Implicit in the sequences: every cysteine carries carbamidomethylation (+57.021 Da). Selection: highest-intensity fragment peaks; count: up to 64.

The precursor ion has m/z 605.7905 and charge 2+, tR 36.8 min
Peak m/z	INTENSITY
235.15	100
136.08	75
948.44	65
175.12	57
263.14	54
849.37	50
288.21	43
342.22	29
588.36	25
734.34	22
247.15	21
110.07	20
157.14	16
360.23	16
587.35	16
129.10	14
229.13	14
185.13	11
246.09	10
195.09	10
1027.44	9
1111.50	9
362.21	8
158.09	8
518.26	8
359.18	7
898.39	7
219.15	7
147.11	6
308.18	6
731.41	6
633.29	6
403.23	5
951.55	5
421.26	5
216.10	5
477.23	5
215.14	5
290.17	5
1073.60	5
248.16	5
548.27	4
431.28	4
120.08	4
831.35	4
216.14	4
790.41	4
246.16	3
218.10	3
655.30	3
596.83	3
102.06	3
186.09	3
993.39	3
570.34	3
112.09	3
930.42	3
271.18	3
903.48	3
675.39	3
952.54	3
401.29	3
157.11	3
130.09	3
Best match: VYVDTDDDIR
Certainty: 0.99
Explained intensity: 61% | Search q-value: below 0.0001 | Observed mass: 1209.566 Da | Residues whose order the peaks leave open: none
Fragment annotation: 175.12 y1, 288.21 y2, 403.23 y3, 518.26 y4, 633.29 y5, 734.34 y6, 849.37 y7, 948.44 y8, 1111.50 y9, 263.14 b2, 362.21 b3, 477.23 b4, 157.11 y1-H2O, 158.09 y1-NH3, 271.18 y2-NH3, 831.35 y7-H2O, 930.42 y8-H2O, 235.15 a2, 112.09 immonium R-NH3, 136.08 immonium Y

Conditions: Proteolysis: trypsin. Acquisition: HCD on Q Exactive HF-X.